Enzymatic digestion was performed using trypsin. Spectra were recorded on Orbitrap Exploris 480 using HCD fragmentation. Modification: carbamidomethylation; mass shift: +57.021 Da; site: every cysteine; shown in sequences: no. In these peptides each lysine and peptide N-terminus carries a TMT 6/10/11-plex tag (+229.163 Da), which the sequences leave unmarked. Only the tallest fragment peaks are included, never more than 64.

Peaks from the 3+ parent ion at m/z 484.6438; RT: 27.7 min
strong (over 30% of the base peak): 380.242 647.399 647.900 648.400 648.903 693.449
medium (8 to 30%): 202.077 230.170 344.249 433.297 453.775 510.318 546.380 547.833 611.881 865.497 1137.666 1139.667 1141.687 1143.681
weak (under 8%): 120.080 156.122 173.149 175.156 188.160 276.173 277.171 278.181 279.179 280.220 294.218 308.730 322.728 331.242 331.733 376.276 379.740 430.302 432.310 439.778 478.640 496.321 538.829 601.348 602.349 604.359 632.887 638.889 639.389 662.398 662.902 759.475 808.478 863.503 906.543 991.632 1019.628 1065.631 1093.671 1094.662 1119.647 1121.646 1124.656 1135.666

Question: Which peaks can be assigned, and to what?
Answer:
- y1, 376.276
- y2, 433.297
- y3, 546.380
- y4, 693.449
- y5, 808.478
- y6, 865.497
- b1^2+, 294.218
- b2^2+, 322.728
- b3, 759.475
- b3^2+, 380.242
- b4, 906.543
- b4^2+, 453.775
- b5, 1019.628
- b5^2+, 510.318
- b6^2+, 538.829
- a5, 991.632
- p-H2O^3+, 478.640
- imm. F, 120.080
- tag ion, 230.170

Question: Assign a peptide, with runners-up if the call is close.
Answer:
* KGDFLGK (prob. 0.99)

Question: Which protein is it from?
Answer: CTP synthase (pyrG, A0A1Z3W4R2, Chryseobacterium indologenes), residues 108 to 114; the same sequence is also encoded elsewhere (other genes: 1).

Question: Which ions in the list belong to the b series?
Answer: b1, b2, b3, b4, b5 and b6.

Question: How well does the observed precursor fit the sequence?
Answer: m/z (calc) = 484.6445; error = -1.4 ppm.

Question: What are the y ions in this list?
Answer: y1, y2, y3, y4, y5 and y6.